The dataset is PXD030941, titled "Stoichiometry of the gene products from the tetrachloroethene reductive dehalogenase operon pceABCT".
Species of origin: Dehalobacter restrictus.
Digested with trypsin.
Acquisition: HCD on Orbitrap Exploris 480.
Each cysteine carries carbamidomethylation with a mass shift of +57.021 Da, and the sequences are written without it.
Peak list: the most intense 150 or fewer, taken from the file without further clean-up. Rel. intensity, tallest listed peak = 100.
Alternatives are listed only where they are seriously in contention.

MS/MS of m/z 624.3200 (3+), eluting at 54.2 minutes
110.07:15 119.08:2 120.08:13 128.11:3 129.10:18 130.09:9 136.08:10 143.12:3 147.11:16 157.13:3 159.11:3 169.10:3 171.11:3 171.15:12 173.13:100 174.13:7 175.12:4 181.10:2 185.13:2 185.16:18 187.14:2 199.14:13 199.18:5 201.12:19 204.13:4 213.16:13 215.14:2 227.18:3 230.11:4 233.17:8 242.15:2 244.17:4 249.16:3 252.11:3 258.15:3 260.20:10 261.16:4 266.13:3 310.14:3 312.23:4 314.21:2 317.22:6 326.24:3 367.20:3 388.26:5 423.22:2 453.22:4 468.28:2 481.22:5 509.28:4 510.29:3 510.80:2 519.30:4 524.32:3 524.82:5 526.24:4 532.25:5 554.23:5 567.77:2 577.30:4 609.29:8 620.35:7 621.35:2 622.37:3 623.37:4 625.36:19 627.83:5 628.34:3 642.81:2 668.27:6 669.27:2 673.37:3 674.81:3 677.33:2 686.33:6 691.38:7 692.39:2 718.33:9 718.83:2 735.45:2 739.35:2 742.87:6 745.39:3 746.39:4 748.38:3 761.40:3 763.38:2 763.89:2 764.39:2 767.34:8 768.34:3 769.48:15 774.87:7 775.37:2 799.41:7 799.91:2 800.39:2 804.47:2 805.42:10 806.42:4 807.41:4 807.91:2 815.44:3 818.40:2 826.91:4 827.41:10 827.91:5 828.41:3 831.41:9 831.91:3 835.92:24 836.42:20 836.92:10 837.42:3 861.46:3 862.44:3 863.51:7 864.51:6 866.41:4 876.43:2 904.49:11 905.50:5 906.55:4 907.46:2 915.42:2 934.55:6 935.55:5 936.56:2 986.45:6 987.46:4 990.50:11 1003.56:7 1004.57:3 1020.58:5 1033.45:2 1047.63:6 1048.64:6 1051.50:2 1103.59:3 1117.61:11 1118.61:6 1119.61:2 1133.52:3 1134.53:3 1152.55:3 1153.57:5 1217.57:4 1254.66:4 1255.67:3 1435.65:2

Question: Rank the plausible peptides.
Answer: SLGSSNAHNVVNATMAGLK (confidence 0.99)

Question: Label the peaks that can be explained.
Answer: {"147.11": "y1 +K", "260.20": "y2 +L", "317.22": "y3 +G", "159.11": "y3++", "388.26": "y4 +A", "519.30": "y5 +M", "620.35": "y6 +T", "691.38": "y7 +A", "805.42": "y8 +N", "904.49": "y9 +V", "1003.56": "y10 +V", "1117.61": "y11 +N", "1254.66": "y12 +H", "627.83": "y12++", "763.89": "y15++ +SNA", "807.41": "y16++ +S", "835.92": "y17++ +G", "201.12": "b2 +SL", "258.15": "b3 +G", "129.10": "y1-H2O", "130.09": "y1-NH3", "673.37": "y7-H2O", "826.91": "y17-H2O++", "827.41": "y17-NH3++", "173.13": "a2", "143.12": "internal LG-CO", "171.11": "internal LG", "171.15": "internal VV-CO", "199.14": "internal VV", "242.15": "internal AGL", "252.11": "internal HN", "110.07": "imm. H", "174.13": "a2 13C", "621.35": "y6 13C", "628.34": "y12++ 13C", "692.39": "y7 13C", "764.39": "y15++ 13C", "806.42": "y8 13C", "807.91": "y16++ 13C", "827.91": "y17-NH3++ 13C", "828.41": "y17-NH3++ 13C2", "836.42": "y17++ 13C", "836.92": "y17++ 13C2", "837.42": "y17++ 13C3", "905.50": "y9 13C", "1004.57": "y10 13C", "1118.61": "y11 13C", "1119.61": "y11 13C2", "1255.67": "y12 13C"}
Probably mixed in: IFADGNYYVGK, 2+, precursor 623.81. Ions: y2 204.13, b2 261.16, y7 800.39, y8 915.42, y9 986.45, y10 1133.52